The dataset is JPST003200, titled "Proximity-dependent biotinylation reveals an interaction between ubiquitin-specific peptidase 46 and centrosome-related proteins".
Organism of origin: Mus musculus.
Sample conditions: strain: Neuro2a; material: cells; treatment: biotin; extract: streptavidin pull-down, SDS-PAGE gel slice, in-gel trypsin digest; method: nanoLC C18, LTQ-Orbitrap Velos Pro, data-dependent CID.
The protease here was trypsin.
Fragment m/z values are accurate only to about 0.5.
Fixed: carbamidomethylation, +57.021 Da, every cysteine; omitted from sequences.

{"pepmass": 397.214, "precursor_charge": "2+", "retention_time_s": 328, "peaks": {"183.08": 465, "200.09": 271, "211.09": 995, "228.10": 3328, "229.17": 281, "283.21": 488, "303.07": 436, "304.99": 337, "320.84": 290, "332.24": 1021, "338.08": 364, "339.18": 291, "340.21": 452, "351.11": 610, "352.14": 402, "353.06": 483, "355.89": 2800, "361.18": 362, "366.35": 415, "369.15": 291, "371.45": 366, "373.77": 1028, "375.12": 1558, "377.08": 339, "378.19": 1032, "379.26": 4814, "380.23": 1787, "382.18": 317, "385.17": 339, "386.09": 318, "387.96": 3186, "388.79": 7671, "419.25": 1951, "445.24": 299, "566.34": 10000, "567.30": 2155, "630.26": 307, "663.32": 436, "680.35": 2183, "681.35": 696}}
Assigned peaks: 200.09: a2 | 211.09: b2-NH3 | 228.10: b2 | 332.24: y3 | 375.12: b3 | 387.96: p-H2O++ | 419.25: y4 | 445.24: b4-NH3 | 566.34: y5 | 567.30: y5 13C | 630.26: b6-NH3 | 663.32: y6-NH3 | 680.35: y6 | 681.35: y6 13C
Rank 1: LNFSGQK (fairly confident, 95%)
Modified residues: none | Molecular formula: C35H56N10O11 | Monoisotopic mass: 792.4130 Da | Intensity explained: 51% | Bond coverage: 4 of 6 | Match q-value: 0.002 | Taxon: Mus musculus | Residues the ladder does not order: G5-K7